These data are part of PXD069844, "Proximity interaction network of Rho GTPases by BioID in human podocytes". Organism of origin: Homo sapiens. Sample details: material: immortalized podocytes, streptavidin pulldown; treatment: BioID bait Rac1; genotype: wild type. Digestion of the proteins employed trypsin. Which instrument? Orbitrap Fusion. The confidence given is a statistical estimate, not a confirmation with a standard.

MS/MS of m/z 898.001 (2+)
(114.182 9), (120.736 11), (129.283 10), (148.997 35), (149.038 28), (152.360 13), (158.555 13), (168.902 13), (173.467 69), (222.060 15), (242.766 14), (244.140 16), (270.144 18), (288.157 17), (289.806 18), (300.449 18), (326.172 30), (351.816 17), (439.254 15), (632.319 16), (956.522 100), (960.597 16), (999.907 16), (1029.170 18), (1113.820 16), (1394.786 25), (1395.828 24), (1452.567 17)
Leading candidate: LSSLPDLIPALTAAEQR (0.60) or other (0.40)
Neutral mass: 1793.987 Da
Peak annotations: 956.522 y9; 1394.786 y13; 288.157 b3 +LSS; 270.144 b3-18; 326.172 LPD internal; 439.254 LPDL internal